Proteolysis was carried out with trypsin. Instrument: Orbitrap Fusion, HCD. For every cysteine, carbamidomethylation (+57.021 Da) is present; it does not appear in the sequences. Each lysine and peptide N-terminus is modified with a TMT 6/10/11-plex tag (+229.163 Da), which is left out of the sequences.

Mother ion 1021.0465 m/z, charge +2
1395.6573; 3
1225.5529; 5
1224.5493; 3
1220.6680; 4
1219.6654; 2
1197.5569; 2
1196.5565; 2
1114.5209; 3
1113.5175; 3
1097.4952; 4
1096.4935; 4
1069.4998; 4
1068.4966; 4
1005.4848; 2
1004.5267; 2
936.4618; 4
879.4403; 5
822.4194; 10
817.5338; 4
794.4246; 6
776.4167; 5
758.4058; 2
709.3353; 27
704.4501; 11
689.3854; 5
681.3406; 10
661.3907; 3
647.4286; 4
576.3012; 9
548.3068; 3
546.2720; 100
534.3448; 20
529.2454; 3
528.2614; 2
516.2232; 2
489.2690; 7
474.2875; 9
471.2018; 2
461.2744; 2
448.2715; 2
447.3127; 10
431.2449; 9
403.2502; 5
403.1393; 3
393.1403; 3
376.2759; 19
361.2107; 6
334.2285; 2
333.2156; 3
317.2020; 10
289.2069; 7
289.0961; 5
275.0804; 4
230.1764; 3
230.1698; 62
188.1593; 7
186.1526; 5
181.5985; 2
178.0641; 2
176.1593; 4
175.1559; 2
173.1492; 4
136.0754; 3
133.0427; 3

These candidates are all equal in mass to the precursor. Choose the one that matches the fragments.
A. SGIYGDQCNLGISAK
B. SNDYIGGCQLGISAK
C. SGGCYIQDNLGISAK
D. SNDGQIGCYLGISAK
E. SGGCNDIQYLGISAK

SNDYIGGCQLGISAK, candidate B. How many b and y ions match? 10 for A, 16 for B, 9 for C, 10 for D and 9 for E.

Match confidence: very high, 99%
Fragment matches:
133.0427 → C(cam) immonium
136.0754 → Y immonium
230.1698 → intact tag
275.0804 → internal GGC
289.0961 → internal CQ
289.2069 → a1
317.2020 → b1
376.2759 → y1
393.1403 → internal NDY
403.1393 → internal GGCQ
403.2502 → a2
431.2449 → b2
447.3127 → y2
528.2614 → b3-H2O
529.2454 → b3-NH3
534.3448 → y3
546.2720 → b3
647.4286 → y4
681.3406 → a4
704.4501 → y5
709.3353 → b4
794.4246 → a5
817.5338 → y6
822.4194 → b5
879.4403 → b6
936.4618 → b7
1068.4966 → a8
1069.4998 → a8 M+1
1096.4935 → b8
1097.4952 → b8 M+1
1196.5565 → a9
1197.5569 → a9 M+1
1219.6654 → y10
1224.5493 → b9
1225.5529 → b9 M+1